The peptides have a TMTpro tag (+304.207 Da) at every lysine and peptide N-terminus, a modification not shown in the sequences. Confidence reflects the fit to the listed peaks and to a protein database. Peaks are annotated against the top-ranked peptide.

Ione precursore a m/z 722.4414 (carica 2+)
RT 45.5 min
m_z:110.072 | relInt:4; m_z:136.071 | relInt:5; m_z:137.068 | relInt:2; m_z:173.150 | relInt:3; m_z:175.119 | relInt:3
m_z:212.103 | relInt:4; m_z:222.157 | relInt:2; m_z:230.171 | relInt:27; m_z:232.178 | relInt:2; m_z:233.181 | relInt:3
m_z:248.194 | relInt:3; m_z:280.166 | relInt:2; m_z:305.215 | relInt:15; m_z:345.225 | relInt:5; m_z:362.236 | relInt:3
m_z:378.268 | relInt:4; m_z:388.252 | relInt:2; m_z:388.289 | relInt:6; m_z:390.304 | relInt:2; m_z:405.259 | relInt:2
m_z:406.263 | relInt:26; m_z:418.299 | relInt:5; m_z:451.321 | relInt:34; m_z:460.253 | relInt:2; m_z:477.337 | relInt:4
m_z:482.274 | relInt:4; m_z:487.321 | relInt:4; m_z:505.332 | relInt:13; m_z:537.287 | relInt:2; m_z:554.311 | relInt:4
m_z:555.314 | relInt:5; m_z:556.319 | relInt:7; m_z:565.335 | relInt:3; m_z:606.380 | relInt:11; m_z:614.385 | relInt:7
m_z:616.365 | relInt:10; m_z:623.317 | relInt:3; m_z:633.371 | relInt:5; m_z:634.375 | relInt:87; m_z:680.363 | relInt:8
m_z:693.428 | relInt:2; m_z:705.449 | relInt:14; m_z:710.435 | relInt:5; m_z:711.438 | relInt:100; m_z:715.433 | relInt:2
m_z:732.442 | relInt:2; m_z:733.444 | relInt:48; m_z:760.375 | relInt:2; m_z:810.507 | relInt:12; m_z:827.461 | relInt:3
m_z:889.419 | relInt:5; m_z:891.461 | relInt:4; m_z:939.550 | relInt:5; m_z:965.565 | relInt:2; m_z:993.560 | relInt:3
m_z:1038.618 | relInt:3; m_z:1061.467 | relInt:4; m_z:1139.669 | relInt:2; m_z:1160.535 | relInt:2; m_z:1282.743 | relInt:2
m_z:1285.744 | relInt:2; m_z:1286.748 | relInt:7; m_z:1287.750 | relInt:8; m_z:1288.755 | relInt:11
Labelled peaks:
ion	m/z
y1 +K	451.321
y2 +Y	614.385
y3 +P	711.438
y4 +V	810.507
y5 +E	939.550
y6 +V	1038.618
b1 +T	406.263
b2 +V	505.332
b3 +E	634.375
b4 +V	733.444
b6 +PY	993.560
y3-H2O	693.428
b2-H2O	487.321
b3-H2O	616.365
b4-H2O	715.433
a1	378.268
a2	477.337
a3	606.380
a4	705.449
a6	965.565
whole tag	305.215
Peptide matches: {"TVEVPYK": 0.99}
Chemical formula: C55[13C]14H112N10[15N]4O18 | Explained intensity: 69% | Cleavages seen: 6 of 6 | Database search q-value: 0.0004 | Species: Mus musculus | Neutral mass: 1442.868 Da

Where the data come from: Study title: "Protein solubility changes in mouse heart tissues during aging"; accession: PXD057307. This one is from Mus musculus. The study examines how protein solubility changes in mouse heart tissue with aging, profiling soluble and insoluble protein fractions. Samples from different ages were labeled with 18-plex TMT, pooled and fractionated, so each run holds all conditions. Sample conditions: material: heart tissue; fraction: 40. Proteins were digested with trypsin. Instrument: Q Exactive HF; fragmentation: HCD.